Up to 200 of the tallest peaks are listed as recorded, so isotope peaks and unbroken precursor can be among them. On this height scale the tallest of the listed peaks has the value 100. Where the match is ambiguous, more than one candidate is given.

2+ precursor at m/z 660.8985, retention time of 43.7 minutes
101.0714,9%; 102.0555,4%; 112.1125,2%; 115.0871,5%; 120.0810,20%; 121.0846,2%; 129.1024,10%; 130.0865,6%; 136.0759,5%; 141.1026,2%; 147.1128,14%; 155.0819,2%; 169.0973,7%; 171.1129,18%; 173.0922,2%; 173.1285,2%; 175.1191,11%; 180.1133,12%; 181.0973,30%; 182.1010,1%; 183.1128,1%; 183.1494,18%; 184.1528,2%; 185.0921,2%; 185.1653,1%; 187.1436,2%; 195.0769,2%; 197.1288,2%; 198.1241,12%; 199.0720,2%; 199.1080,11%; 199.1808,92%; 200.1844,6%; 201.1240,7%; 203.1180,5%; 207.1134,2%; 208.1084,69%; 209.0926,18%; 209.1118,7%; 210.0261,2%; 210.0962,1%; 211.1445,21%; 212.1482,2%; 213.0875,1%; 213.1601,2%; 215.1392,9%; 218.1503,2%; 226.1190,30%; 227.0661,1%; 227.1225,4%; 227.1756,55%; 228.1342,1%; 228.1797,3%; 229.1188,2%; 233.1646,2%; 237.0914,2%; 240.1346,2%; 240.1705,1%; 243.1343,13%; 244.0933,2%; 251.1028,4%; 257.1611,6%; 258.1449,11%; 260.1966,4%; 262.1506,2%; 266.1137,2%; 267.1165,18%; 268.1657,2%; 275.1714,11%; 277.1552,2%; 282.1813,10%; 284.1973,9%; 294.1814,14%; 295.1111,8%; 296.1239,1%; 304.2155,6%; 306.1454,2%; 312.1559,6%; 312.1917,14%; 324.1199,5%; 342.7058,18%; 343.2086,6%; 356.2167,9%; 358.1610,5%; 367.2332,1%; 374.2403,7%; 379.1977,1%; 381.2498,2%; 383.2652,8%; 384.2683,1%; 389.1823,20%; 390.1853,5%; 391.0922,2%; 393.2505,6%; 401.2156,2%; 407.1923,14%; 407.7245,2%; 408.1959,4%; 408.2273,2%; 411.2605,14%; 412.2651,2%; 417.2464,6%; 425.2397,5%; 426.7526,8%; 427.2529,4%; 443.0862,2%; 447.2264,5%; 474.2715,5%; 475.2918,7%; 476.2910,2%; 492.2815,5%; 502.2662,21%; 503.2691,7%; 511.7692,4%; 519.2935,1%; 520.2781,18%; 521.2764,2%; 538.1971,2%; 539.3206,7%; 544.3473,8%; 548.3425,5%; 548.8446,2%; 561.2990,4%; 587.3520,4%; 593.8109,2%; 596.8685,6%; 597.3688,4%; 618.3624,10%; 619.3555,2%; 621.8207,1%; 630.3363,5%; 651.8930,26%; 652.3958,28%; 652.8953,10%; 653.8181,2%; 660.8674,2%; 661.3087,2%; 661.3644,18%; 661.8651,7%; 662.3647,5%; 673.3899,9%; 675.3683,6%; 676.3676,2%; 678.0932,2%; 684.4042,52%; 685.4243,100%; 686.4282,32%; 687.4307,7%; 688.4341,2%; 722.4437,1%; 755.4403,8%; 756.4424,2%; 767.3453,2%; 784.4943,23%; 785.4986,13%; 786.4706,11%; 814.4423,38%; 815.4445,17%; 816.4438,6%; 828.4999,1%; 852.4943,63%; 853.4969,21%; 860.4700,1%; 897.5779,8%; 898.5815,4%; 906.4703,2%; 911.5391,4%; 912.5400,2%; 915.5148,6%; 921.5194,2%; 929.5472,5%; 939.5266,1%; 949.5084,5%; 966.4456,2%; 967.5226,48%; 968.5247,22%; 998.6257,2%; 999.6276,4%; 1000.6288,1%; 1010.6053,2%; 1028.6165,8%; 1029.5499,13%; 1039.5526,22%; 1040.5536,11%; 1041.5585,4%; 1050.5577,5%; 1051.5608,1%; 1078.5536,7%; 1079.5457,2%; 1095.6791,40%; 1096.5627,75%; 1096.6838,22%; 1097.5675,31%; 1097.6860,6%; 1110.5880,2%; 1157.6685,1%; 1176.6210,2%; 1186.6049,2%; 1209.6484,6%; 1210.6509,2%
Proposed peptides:
* QPPTLVPLTVQK 99%
Mods: none
Molecular formula: C61H105N15O17
Explained intensity: 36%
Bond coverage: 10 of 11
Protein match: General secretion pathway protein D (gspD, P74189)
Position in protein: 365-376
Taxon: Synechocystis sp.
Observed mass: 1319.782 Da
Order not shown by the fragments: P7-L8
Interpreted peaks: y1 (147.1128), y2 (275.1714), y3 (374.2403), y4 (475.2918), y6 (685.4243), y7 (784.4943), y8 (897.5779), y9 (998.6257), y10 (1095.6791), y10(2+) (548.3425), y11(2+) (596.8685), b2 (226.1190), y1-18 (129.1024), y1-17 (130.0865), y2-18 (257.1611), y2-17 (258.1449), b2-18 (208.1084), b2-17 (209.0926), b3-17 (306.1454), b4-17 (407.1923), b5-18 (519.2935), b5-17 (520.2781), b6-18 (618.3624), b8-18 (828.4999), b9-18 (929.5472), b10-18 (1028.6165), b11-17 (1157.6685), a1 (101.0714), a2 (198.1241), p-18(2+) (651.8930), int. PTL-18 (294.1814), int. PTL (312.1917), int. PTLV (411.2605), int. PLTVQ (539.3206), b2-18 iso1 (209.1118), b2-17 iso1 (210.0962), b2 iso1 (227.1225), b4-17 iso1 (408.1959), int. PTLV iso1 (412.2651), y4 iso1 (476.2910), b5-17 iso1 (521.2764), y10(2+) iso1 (548.8446), y11(2+) iso1 (597.3688), p-18(2+) iso1 (652.3958), p-18(2+) iso2 (652.8953), y6 iso1 (686.4282), y6 iso2 (687.4307), y6 iso3 (688.4341), y7 iso1 (785.4986), y8 iso1 (898.5815), y10 iso1 (1096.6838), y10 iso2 (1097.6860)

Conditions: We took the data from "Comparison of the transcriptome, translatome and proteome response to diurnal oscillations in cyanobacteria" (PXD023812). The sample was obtained from Synechocystis sp. PCC 6803 substr. GT-I. Recorded for this sample: strain: PCC 6803 substrain GT-I; material: cells; medium: BG-11; setting: turbidostat photobioreactor, artificial day-night light regime, 7% CO2. Protease used: trypsin. MS instrument: Q Exactive HF | fragmentation: HCD.